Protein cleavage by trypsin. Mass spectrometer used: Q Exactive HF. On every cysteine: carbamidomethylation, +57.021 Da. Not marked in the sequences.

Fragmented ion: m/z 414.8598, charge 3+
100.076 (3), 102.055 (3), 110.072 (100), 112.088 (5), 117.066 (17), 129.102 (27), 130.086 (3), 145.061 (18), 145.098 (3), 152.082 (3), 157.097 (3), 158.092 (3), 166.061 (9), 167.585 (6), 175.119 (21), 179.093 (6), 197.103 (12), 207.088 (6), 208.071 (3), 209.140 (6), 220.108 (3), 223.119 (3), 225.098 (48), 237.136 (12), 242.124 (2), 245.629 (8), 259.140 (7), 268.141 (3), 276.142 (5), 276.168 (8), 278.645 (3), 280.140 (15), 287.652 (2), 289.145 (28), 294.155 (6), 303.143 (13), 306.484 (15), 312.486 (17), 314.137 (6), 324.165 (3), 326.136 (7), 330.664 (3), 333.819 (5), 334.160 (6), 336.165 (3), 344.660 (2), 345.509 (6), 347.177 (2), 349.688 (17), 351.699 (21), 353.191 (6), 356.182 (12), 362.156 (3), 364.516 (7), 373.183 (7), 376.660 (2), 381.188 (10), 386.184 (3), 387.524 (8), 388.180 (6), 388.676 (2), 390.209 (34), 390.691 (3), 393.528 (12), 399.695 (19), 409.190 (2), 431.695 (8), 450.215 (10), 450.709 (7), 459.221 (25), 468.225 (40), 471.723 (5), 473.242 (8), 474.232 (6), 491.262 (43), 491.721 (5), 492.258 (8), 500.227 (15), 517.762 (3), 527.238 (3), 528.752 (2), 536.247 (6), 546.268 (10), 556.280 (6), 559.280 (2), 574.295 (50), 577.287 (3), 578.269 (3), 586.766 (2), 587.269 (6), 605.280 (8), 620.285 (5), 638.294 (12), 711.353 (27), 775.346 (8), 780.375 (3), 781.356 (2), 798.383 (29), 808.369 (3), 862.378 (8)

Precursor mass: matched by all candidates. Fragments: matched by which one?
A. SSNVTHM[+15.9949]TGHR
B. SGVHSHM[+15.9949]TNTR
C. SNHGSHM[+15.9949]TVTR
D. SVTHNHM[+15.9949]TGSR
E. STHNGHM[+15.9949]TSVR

B = SGVHSHM[+15.9949]TNTR.

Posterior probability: 99%
Peak labels: H immonium 110.072, R-NH3 immonium 112.088, a2 117.066, internal-GV-CO 129.102, b2 145.061, internal-GV 157.097, y1-NH3 158.092, y1 175.119, internal-HS-CO 197.103, internal-HS-H2O 207.088, internal-VH-CO 209.140, internal-HS 225.098, internal-VH 237.136, y2-NH3 259.140, y2 276.168, internal-GVH 294.155, b6 2+ 303.143, internal-VHS 324.165, y8 3+ 333.819, a4 353.191, y6-CH4SO 2+ 356.182, internal-HSH 362.156, y3-NH3 373.183, b7 2+ 376.660, b4 381.188, y6 2+ 388.180, y3 390.209, parent-CH4SO 3+ 393.528, y7-CH4SO 2+ 399.695, parent-NH3 3+ 409.190, y7 2+ 431.695, b5-H2O 450.215, b5 468.225, y4-H2O 473.242, y4-NH3 474.232, y4 491.262, y8 2+ 500.227, y10-CH4SO 2+ 546.268, y5-CH4SO 574.295, a6 577.287, y10 2+ 578.269, b6-H2O 587.269, b6 605.280, y5-H2O 620.285, y5 638.294, y6-CH4SO 711.353, y6 775.346, y7-CH4SO 798.383, y7 862.378